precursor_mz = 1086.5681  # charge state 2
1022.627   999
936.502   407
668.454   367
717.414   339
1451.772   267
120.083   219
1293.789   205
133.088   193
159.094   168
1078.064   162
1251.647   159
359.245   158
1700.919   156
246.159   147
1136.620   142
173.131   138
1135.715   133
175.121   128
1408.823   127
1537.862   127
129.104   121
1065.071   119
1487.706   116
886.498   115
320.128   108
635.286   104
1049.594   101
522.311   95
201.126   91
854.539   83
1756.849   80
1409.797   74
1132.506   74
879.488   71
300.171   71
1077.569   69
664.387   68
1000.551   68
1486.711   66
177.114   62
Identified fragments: 175.121 [y1 +R]; 246.159 [y2 +A]; 359.245 [y3 +I]; 668.454 [y6 +PVI]; 854.539 [y7 +W]; 1022.627 [y9 +PA]; 1135.715 [y10 +I]; 1293.789 [y12 +GT]; 1408.823 [y13 +D]; 1537.862 [y14 +E]; 1700.919 [y15 +Y]; 1000.551 [y18^2+ +NGK]; 635.286 [b5]; 1132.506 [b10-H2O]; 1077.569 [prec-H2O^2+]; 1078.064 [prec-NH3^2+]; 300.171 [NGK internal]; 664.387 [PAWPVI internal]; 159.094 [immonium W]
Sequence: (+43.01)-ENGKYEDGTIPAWPVIIAR
Assignment confidence: probable, 85%
Lower-ranked matches: other, unlikely, 15%
PTMs: carbamylation on the N-terminus
Error: +9.4 ppm
Share of listed intensity explained: 53%
Residues the ladder does not order: N2-K4, G8-T9, P11-A12, P14-I16

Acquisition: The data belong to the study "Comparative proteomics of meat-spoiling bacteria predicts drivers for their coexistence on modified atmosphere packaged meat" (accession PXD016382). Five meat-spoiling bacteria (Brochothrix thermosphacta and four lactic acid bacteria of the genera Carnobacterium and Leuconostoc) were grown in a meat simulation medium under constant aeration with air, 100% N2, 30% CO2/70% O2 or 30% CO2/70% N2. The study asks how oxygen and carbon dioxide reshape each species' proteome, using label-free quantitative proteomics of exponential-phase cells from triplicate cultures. The sample: material: bacterial cells; medium: meat simulation medium; time: exponential growth phase. Proteolytic enzyme: trypsin. How were the spectra acquired? On Q Exactive HF-X, using HCD.